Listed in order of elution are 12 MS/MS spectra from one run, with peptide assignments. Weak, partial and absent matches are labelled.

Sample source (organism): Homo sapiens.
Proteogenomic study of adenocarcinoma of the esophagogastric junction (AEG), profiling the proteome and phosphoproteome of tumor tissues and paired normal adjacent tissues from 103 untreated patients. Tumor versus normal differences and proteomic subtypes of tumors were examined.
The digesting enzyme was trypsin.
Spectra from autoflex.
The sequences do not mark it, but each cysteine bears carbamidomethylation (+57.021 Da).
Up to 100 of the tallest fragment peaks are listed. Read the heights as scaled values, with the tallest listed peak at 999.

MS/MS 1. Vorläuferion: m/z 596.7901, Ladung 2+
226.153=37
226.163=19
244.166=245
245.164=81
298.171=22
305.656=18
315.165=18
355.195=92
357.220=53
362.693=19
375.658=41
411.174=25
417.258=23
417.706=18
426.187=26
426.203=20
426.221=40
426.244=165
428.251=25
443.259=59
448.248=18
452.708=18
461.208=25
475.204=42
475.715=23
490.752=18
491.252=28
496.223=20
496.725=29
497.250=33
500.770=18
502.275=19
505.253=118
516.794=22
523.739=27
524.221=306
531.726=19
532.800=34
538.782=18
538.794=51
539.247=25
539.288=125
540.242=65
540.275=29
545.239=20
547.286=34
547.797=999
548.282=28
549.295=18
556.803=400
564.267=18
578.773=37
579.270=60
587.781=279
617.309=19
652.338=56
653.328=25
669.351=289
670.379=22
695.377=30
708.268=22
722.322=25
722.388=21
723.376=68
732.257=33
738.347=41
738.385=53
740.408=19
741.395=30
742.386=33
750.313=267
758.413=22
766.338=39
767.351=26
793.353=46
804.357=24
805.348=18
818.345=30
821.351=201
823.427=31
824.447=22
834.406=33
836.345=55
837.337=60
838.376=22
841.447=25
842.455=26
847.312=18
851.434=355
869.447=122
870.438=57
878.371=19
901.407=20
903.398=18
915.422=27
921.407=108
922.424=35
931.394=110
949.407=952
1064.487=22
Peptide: LSRS[Phospho]PEAQPK
Conf.: 99%
Error: +0.6 ppm | Explained intensity: 68% | Precursor neutral mass: 1191.566 Da | Order not shown by the fragments: P5-E6
Ion assignments: 226.153 is y2-H2O, 244.166 is y2, 355.195 is y3-NH3, 357.220 is b3, 375.658 is b6^2, 411.174 is b7^2, 426.221 is b8-H3PO4^2, 426.244 is b4-H3PO4, 443.259 is y4, 475.204 is b8^2, 491.252 is y9-H3PO4^2, 496.223 is a4, 496.725 is y8^2, 523.739 is b9^2, 524.221 is b4, 531.726 is y9-NH3^2, 540.242 is y9^2, 547.797 is precursor-H3PO4^2, 587.781 is precursor-H2O^2, 652.338 is b6-H3PO4, 669.351 is y6, 722.322 is a6, 723.376 is b7-H3PO4, 738.385 is y7-H3PO4, 750.313 is b6, 793.353 is a7, 818.345 is y7-H2O, 821.351 is b7, 836.345 is y7, 851.434 is b8-H3PO4, 921.407 is a8, 931.394 is b8-H2O, 949.407 is b8

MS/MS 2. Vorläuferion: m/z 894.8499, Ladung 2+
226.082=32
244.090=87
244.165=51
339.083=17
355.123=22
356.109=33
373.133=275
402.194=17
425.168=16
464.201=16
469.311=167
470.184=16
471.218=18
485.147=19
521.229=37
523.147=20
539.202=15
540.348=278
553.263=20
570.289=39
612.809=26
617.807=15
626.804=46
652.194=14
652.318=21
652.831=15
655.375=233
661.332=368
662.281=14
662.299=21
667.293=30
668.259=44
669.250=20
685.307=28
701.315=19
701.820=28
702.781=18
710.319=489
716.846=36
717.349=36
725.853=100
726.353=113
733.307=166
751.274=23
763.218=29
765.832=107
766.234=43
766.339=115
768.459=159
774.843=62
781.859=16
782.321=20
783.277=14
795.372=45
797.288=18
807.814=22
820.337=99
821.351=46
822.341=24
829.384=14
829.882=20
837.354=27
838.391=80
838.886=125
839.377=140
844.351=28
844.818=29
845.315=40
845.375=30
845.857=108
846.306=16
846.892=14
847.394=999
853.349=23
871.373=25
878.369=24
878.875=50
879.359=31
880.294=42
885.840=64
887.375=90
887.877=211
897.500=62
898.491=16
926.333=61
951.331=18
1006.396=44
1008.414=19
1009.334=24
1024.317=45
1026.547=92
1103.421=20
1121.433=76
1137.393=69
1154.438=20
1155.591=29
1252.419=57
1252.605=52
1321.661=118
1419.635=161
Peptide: SSINS[Phospho]VDGESPN[Deamidated]GSSDR
Conf.: 70%
Precursor neutral mass: 1787.685 Da
Ion assignments: 402.194 is b4, 464.201 is y4, 471.218 is b5-H3PO4, 521.229 is y5, 570.289 is b6-H3PO4, 668.259 is b6, 685.307 is b7-H3PO4, 733.307 is y7, 751.274 is y14^2, 783.277 is b7, 807.814 is y15^2, 820.337 is y8, 845.857 is precursor-H3PO4^2, 871.373 is b9-H3PO4, 885.840 is precursor-H2O^2, 951.331 is b9-H2O, 1006.396 is y10, 1103.421 is y11-H2O, 1121.433 is y11

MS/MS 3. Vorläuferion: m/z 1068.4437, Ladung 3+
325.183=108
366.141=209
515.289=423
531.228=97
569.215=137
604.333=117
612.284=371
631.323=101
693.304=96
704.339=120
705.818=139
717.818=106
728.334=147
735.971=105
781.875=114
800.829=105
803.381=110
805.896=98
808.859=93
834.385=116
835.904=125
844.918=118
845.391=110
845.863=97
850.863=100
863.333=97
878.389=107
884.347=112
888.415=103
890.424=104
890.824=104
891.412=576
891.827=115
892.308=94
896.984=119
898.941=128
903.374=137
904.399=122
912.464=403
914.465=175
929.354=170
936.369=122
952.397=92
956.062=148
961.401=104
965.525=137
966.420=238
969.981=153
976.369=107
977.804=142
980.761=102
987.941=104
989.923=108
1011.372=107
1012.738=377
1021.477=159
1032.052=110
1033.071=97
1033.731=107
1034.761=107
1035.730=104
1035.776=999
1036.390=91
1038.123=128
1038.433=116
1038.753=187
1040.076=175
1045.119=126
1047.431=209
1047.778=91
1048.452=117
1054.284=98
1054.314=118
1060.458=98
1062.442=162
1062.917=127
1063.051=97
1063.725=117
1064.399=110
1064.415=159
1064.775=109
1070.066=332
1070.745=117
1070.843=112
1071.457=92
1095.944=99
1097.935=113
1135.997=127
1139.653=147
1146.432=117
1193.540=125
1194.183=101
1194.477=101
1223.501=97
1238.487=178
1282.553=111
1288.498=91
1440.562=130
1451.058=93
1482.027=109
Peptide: APGVQM[Oxidation]QAIPEDAVHEDS[Phospho]GDEDGEDPDKR
Conf.: 35%
Precursor neutral mass: 3202.309 Da
Ion assignments: 325.183 is b4, 515.289 is y4, 728.334 is b7, 845.391 is b16^2, 890.824 is y15^2, 912.464 is b9, 1035.776 is precursor-H3PO4^3, 1060.458 is y9, 1062.442 is precursor-H2O^3, 1146.432 is y20^2, 1194.477 is b22^2, 1238.487 is y22^2, 1451.058 is b27^2

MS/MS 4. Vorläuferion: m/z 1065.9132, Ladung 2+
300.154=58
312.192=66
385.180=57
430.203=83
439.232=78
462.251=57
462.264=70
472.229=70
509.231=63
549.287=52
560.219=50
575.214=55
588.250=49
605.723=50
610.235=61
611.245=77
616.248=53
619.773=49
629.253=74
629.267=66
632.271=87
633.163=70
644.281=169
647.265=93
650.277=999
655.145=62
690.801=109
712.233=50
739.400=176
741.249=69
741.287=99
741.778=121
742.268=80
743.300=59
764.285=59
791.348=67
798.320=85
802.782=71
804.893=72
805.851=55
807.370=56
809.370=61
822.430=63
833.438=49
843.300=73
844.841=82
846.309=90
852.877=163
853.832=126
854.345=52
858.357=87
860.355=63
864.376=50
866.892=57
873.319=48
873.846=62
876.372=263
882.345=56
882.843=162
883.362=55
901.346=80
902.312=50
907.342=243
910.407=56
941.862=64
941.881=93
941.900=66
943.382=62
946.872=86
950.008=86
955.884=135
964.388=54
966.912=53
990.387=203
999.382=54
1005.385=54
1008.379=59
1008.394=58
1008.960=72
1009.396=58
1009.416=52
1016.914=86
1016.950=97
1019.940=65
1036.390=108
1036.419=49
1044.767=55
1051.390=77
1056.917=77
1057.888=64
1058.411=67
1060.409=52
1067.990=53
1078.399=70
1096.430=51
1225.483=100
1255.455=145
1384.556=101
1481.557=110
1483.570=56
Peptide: RHS[Phospho]VSEMTSCPEPQGFSD
Conf.: 75%
Other contenders: RHSVS[Phospho]EMTSCPEPQGFSD, 25%
The fragments leave the site open.
Precursor neutral mass: 2129.812 Da
Ion assignments (first sequence): 462.251 is b4-H3PO4, 509.231 is PEPQG internal, 549.287 is b5-H3PO4, 629.253 is b5-H2O, 632.271 is y6-H2O, 647.265 is b5, 650.277 is y6, 741.287 is b12^2, 809.370 is b7-H3PO4, 844.841 is b14-H2O^2, 853.832 is b14^2, 858.357 is y8-H2O, 873.846 is b15-NH3^2, 876.372 is y8, 882.345 is b15^2, 907.342 is b7, 910.407 is b8-H3PO4, 946.872 is b16-H2O^2, 955.884 is b16^2, 990.387 is b8-H2O, 999.382 is b17^2, 1008.394 is b8, 1009.396 is b8 13C, 1016.914 is precursor-H3PO4^2, 1036.390 is y9, 1056.917 is precursor-H2O^2, 1078.399 is b9-NH3, 1255.455 is b10, 1481.557 is b12

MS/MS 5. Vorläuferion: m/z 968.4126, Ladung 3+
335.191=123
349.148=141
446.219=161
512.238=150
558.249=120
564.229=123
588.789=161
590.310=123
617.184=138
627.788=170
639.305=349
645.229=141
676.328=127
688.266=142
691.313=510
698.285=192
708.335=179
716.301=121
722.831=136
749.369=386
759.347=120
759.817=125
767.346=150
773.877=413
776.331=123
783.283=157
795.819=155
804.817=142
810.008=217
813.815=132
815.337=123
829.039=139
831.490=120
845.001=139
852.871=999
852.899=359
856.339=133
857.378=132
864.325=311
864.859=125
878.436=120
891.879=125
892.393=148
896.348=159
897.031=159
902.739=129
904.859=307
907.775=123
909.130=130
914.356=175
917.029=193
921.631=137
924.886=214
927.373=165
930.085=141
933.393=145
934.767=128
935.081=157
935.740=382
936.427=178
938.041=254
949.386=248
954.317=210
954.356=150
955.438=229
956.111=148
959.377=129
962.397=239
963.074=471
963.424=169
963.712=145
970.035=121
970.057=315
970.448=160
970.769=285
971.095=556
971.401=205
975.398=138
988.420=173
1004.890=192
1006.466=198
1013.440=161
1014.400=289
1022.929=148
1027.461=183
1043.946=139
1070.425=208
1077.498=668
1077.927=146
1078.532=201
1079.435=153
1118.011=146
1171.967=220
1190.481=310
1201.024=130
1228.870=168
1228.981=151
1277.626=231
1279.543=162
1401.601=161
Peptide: T[Phospho]TDEGAKNN[Deamidated]EESPTATVAEQGEDITSK
Conf.: 35%
Other contenders: T[Phospho]TDEGAKN[Deamidated]NEESPTATVAEQGEDITSK, 35%
Precursor neutral mass: 2902.216 Da
Ion assignments (first sequence): 335.191 is y3, 588.789 is y11^2, 639.305 is y12^2, 749.369 is y7, 773.877 is y15^2, 783.283 is b7, 804.817 is b15-H2O^2, 813.815 is b15^2, 815.337 is b16-H3PO4^2, 864.325 is b16^2, 904.859 is b17-H2O^2, 935.740 is precursor-H3PO4^3, 949.386 is b18^2, 962.397 is precursor-H2O^3, 1004.890 is b19-H2O^2, 1006.466 is y9, 1077.498 is y10, 1077.927 is b20^2, 1277.626 is y12

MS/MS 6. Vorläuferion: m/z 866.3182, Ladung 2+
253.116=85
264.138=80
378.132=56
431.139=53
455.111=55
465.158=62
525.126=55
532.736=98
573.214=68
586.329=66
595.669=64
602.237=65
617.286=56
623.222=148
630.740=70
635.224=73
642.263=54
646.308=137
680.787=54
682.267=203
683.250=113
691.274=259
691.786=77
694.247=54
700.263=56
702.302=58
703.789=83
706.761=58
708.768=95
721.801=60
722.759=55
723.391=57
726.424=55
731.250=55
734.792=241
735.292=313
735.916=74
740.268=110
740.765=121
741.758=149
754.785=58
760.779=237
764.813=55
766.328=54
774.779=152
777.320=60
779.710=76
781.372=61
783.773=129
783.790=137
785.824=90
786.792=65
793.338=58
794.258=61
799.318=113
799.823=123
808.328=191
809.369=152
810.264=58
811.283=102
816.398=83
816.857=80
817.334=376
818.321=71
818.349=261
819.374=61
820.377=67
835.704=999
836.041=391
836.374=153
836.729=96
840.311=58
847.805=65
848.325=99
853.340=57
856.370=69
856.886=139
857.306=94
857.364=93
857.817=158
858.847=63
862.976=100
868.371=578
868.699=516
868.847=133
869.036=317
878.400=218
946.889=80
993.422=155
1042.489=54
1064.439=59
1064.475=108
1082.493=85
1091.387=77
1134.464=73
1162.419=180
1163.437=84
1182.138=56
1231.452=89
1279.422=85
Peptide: LSSSDRYS[Phospho]DASDDSF
Conf.: 98%
Error: -5.2 ppm | Explained intensity: 32% | Precursor neutral mass: 1730.622 Da | Order not shown by the fragments: L1-S3, S4-R6, S8-D9, S11-D13
Ion assignments: 253.116 is y2, 465.158 is y4-H2O, 532.736 is b10-H3PO4^2, 573.214 is b10-NH3^2, 623.222 is y6-H2O, 646.308 is b6, 691.274 is b13-H3PO4^2, 722.759 is y12^2, 731.250 is b13-H2O^2, 734.792 is b14-H3PO4^2, 735.292 is b14-H3PO4^2 13C, 740.268 is b13^2, 740.765 is b13^2 13C, 760.779 is y14-H3PO4^2, 774.779 is b14-H2O^2, 781.372 is a7, 783.790 is b14^2, 809.369 is b7, 817.334 is precursor-H3PO4^2, 857.306 is precursor-H2O^2, 857.817 is precursor-NH3^2, 878.400 is b8-H3PO4, 993.422 is b9-H3PO4, 1064.475 is b10-H3PO4, 1091.387 is b9, 1162.419 is b10, 1231.452 is b11-H2O

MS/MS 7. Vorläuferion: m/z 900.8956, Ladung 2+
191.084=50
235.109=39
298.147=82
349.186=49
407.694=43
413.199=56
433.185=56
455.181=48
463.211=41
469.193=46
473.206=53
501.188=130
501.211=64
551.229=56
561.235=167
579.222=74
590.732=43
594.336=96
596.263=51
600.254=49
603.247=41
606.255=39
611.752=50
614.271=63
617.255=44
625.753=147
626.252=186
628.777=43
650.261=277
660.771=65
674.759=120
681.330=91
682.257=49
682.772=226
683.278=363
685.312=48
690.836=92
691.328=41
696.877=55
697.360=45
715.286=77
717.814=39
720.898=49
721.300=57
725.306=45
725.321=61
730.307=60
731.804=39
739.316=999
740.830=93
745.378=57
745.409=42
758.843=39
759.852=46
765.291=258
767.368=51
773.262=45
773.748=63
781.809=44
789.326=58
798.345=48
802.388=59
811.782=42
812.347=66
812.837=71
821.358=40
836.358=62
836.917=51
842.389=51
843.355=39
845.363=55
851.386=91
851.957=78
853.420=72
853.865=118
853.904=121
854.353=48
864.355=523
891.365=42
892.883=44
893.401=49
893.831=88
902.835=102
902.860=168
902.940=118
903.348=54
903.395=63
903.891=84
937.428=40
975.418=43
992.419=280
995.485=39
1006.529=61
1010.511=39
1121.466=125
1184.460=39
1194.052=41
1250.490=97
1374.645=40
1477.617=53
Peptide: RSS[Phospho]PAADVQEENLYAA
Conf.: 80%
Other contenders: RS[Phospho]SPAADVQEENLYAA, 15%
The fragments leave the site open.
Precursor neutral mass: 1799.777 Da
Ion assignments (first sequence): 501.188 is QEEN internal, 551.229 is a5, 561.235 is b10^2, 579.222 is b5, 617.255 is b11-NH3^2, 625.753 is b11^2, 626.252 is b11^2 13C, 650.261 is b6, 682.772 is b12^2, 683.278 is b12^2 13C, 730.307 is b13-H2O^2, 739.316 is b13^2, 765.291 is b7, 812.347 is b14-NH3^2, 836.358 is a8, 864.355 is b8, 937.428 is y8, 992.419 is b9, 1121.466 is b10, 1250.490 is b11, 1477.617 is b13

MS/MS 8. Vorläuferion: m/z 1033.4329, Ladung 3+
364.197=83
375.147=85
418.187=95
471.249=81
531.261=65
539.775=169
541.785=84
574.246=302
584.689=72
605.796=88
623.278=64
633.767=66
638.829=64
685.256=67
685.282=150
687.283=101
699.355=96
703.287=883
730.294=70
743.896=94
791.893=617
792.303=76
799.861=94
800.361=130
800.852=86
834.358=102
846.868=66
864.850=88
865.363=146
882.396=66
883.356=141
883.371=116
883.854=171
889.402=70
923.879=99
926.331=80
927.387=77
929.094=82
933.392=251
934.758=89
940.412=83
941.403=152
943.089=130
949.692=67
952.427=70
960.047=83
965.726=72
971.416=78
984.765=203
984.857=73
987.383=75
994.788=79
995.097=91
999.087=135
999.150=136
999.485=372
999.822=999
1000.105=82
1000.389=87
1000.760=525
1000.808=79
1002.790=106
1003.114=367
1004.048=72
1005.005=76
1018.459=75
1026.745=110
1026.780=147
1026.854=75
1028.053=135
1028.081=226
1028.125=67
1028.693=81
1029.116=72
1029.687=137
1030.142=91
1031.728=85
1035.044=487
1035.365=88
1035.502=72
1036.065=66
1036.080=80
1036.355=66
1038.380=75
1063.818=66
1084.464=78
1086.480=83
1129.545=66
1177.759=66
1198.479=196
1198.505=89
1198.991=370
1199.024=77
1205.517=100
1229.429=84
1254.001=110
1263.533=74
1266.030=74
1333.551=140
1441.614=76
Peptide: TSADAQEPAS[Phospho]PVVS[Phospho]PQQS[Phospho]PPTSPHTWR
Conf.: 60%
Precursor neutral mass: 3097.277 Da
Ion assignments: 375.147 is b4, 531.261 is y9-NH3^2, 539.775 is y9^2, 574.246 is b6, 623.278 is y10^2, 685.282 is b7-H2O, 703.287 is b7, 799.861 is y13^2, 800.361 is y13^2 13C, 834.358 is y14-H3PO4^2, 883.356 is y14^2, 883.854 is y14^2 13C, 923.879 is y15-H2O^2, 940.412 is b10-H3PO4, 1000.760 is precursor-H3PO4^3, 1038.380 is b10, 1198.505 is y20^2, 1254.001 is y21-H2O^2, 1333.551 is b13

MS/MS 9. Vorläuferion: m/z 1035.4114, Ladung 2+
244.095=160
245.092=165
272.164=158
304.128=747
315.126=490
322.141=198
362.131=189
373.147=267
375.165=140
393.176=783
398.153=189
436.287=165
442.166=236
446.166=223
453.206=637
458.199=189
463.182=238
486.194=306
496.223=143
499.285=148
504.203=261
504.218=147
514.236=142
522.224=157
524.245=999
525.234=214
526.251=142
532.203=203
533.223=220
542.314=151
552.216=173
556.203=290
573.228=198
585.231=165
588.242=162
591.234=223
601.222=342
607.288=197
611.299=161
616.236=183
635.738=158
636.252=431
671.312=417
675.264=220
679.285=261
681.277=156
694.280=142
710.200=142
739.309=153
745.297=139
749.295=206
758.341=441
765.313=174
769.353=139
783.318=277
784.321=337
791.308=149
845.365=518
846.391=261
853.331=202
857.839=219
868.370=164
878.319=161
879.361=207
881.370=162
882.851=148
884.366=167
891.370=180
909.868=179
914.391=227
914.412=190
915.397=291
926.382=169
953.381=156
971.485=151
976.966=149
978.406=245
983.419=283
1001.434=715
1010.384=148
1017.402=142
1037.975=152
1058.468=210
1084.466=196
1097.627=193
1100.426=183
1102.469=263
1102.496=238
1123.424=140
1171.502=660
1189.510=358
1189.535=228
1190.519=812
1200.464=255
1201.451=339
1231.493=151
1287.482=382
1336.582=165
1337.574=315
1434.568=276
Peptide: SSFAENFSTSS[Phospho]SSFAYDR
Conf.: 85%
Other contenders: SSFAENFSTS[Phospho]SSSFAYDR, 5%; SSFAENFSTSSS[Phospho]SFAYDR, 5%
The fragments leave the site open.
Error: +1.5 ppm | Explained intensity: 39% | Precursor neutral mass: 2068.808 Da | Order not shown by the fragments: S1-F3, T9-S11, Y16-R18
Ion assignments (first sequence): 304.128 is b3-H2O, 315.126 is AEN internal, 322.141 is b3, 375.165 is b4-H2O, 393.176 is b4, 453.206 is y3, 504.203 is b5-H2O, 522.224 is b5, 524.245 is y4, 635.738 is y11-NH3^2, 636.252 is b6, 671.312 is y5, 758.341 is y6, 765.313 is b7-H2O, 783.318 is b7, 845.365 is y7, 853.331 is b8-NH3, 914.391 is y8-H3PO4, 953.381 is b9-H2O, 1001.434 is y9-H3PO4, 1102.469 is y10-H3PO4, 1189.510 is y11-H3PO4, 1200.464 is y10, 1287.482 is y11, 1336.582 is y12-H3PO4, 1434.568 is y12

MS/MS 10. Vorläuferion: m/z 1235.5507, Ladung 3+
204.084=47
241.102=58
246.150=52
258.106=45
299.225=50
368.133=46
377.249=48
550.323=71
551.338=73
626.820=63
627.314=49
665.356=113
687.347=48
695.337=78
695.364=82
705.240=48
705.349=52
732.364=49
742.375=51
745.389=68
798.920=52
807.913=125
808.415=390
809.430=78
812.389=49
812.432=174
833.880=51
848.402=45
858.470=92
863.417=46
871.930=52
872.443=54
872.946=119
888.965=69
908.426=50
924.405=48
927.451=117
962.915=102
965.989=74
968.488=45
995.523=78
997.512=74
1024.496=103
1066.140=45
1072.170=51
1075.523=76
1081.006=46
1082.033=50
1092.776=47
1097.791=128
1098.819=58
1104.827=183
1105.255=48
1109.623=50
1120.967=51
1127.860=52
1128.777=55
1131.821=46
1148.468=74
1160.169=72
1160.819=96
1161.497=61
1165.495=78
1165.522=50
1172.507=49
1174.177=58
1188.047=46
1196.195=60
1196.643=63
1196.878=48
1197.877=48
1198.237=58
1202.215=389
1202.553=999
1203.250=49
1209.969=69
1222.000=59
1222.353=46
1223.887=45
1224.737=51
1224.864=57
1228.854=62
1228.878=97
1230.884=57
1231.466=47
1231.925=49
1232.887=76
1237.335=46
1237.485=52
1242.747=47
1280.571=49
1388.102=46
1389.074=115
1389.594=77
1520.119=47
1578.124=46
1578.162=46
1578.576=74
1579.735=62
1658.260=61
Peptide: LLSVHDFDFEGDS[Phospho]DDSTQPQGHSLHLSSVPEAR at M+2
Conf.: 80%
Precursor neutral mass: 3703.630 Da (M+2 peak)
Ion assignments: 665.356 is b6, 695.364 is y13^2, 745.389 is y7, 798.920 is y15-H2O^2, 807.913 is y15^2, 808.415 is y15^2 13C, 812.432 is b7, 858.470 is y8, 927.451 is b8, 965.989 is y18^2, 995.523 is y9, 1081.006 is y20^2, 1148.468 is b20-H2O^2, 1202.215 is precursor-H3PO4^3, 1202.553 is precursor-H3PO4^3 13C, 1228.878 is precursor-H2O^3

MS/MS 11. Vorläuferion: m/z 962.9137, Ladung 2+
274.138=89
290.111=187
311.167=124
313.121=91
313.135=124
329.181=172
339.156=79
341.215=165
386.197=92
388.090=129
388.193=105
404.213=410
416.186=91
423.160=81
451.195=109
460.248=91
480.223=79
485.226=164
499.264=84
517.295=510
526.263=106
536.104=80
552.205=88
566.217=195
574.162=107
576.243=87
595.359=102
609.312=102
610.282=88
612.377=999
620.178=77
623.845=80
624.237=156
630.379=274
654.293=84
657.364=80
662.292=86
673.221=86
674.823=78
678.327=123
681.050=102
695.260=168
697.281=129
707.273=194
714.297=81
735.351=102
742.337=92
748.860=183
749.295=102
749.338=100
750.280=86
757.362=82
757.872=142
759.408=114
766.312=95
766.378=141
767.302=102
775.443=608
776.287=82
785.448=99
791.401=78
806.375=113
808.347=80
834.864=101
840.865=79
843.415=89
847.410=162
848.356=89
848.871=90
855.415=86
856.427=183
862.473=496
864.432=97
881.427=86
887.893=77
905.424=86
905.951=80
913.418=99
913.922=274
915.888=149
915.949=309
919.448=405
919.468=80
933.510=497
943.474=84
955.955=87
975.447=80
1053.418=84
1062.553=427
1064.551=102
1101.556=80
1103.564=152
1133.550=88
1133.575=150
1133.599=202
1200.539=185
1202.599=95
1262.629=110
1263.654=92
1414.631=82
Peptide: LTNS[Phospho]QTS[Phospho]LCEILQEK at M+1
Conf.: 70%
Other contenders: LTNS[Phospho]QT[Phospho]SLCEILQEK at M+1, 20%
The fragments leave the site open.
Precursor neutral mass: 1923.813 Da (M+1 peak)
Ion assignments (first sequence): 311.167 is b3-H2O, 329.181 is b3, 404.213 is y3, 517.295 is y4, 526.263 is b5-H3PO4, 624.237 is b5, 630.379 is y5, 707.273 is b6-H2O, 749.338 is y12-H3PO4^2, 913.418 is precursor-H3PO4^2, 913.922 is precursor-H3PO4^2 13C, 919.448 is y7, 1101.556 is y9-H3PO4, 1202.599 is y10-H3PO4

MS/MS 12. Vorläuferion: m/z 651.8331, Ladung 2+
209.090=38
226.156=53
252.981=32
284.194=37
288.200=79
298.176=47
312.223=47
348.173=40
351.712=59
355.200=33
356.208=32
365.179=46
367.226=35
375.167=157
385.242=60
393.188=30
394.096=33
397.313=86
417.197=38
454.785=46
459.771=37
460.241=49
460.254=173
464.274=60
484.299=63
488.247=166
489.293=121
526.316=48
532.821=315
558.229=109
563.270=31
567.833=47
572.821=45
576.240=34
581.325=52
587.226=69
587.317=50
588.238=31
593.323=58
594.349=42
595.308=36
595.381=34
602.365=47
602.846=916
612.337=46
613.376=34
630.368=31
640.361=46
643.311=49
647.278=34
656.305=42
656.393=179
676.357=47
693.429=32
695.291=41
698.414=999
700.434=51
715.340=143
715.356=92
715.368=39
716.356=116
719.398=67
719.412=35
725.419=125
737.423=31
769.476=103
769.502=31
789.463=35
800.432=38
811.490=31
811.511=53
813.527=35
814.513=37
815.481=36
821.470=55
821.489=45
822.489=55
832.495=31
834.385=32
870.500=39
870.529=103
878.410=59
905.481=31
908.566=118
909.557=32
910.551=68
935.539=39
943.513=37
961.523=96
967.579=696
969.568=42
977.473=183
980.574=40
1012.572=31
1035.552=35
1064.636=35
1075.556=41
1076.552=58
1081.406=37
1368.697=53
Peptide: EPS[Phospho]PLPELALR at M+1
Conf.: 95%
Explained intensity: 19% | Precursor neutral mass: 1301.652 Da (M+1 peak) | Order not shown by the fragments: E1-P2, P6-A9, L10-R11
Ion assignments: 209.090 is b2-H2O, 288.200 is y2, 394.096 is b3, 454.785 is y8^2, 489.293 is y9-H3PO4^2, 698.414 is y6, 811.511 is y7, 908.566 is y8, 1075.556 is y9, 1076.552 is y9 13C